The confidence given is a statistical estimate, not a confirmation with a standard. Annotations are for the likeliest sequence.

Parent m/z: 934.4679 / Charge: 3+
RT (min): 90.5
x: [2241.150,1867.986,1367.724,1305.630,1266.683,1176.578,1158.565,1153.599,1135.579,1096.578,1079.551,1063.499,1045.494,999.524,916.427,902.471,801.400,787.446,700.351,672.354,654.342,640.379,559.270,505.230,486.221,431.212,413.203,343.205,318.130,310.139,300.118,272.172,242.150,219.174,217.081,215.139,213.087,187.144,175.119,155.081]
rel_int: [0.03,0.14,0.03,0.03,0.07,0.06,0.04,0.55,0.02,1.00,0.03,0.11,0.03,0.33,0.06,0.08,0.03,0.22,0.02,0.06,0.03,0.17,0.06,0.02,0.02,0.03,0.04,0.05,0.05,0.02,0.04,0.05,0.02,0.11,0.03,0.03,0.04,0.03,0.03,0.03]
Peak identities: 155.08 int(GP) | 175.12 y1 | 187.14 int(TL-CO) | 213.09 int(PD) | 215.14 int(TL) | 217.08 b2 | 242.15 int(LQ) | 272.17 y2 | 300.12 b3-H2O | 310.14 int(PPD) | 318.13 b3 | 343.21 y3 | 413.20 b4-H2O | 431.21 b4 | 486.22 int(QIED) | 505.23 int(IEDF) | 559.27 b5 | 640.38 y6 | 654.34 b6-H2O | 672.35 b6 | 787.45 y7 | 801.40 b7 | 902.47 y8 | 916.43 b8 | 999.52 y9 | 1045.49 b9-H2O | 1063.50 b9 | 1079.55 y10-NH3 | 1096.58 y10 | 1135.58 y11-H2O | 1153.60 y11 | 1158.57 b10-H2O | 1176.58 b10 | 1266.68 y12 | 1305.63 b11 | 1367.72 y13
Best hit: TDTLQIEDFLEETLGPPDFPSLAPR
Match confidence: 99%
Not ruled out: none
Formula: C126H193N29O43
Protein match: Chloride intracellular channel protein 3 (CLIC3, O95833)
Position in protein: 73-97
Neutral mass: 2800.382 Da
Residues the ladder does not order: T1-D2, P20-L22

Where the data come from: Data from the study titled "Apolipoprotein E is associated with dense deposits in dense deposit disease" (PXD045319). The sample was taken from Homo sapiens. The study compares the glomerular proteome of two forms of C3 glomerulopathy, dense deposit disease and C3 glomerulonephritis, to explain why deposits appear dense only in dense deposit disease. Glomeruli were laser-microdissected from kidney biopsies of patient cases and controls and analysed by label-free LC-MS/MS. Sample conditions: material: laser-microdissected glomeruli (FFPE kidney biopsy); clinical group: dense deposit disease. The proteins had been digested by trypsin.